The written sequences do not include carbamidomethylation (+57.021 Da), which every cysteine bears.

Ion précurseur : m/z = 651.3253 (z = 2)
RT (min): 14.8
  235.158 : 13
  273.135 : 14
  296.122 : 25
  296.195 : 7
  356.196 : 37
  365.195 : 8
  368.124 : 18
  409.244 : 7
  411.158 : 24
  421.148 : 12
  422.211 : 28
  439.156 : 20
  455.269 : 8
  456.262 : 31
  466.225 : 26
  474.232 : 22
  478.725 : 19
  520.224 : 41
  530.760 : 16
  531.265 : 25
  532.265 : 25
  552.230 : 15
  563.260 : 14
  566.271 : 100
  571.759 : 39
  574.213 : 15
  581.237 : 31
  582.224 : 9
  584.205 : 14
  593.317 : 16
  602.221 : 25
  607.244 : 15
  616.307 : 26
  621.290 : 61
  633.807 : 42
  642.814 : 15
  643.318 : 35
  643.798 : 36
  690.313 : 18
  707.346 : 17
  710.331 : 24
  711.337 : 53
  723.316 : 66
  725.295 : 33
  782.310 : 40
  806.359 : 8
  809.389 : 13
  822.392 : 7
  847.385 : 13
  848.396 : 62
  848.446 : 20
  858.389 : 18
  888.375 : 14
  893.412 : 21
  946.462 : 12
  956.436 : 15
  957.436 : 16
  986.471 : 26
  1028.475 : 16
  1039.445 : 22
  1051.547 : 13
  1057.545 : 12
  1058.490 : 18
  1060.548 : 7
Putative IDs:
  AVANVHDDAYVK 99%
Mods: none; Formula: C57H88N16O19; Theoretical neutral mass: 1300.6412 Da; Error: -3.9 ppm; Intensity explained: 25%; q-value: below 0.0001; Protein: asparagine synthase (glutamine-hydrolyzing) (asnB_2, A0A1G5EHP0); Residues: 546-557; Order taken from the database: A1-V2, D8-A9, Y10-K12
Labelled peaks: {"y(3)": 409.24, "y(6)": 710.33, "y(7)": 847.39, "y(8)": 946.46, "y(9)^2": 530.76, "y(10)^2": 566.27, "b(4)": 356.20, "b(5)": 455.27, "b(7)": 707.35, "b(9)": 893.41, "b(7)-17": 690.31, "b(10)-17": 1039.45, "b(10)-17^2": 520.22, "p-17^2": 642.81, "int HDDA": 439.16}

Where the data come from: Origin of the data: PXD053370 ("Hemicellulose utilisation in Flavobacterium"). Organism of origin: Flavobacterium sp. F52. Sample details: strain: DSM2064 (UW101); material: whole cells; medium: minimal A medium with xyloglucan. Proteolytic enzyme: trypsin. Spectrometer: Orbitrap Fusion.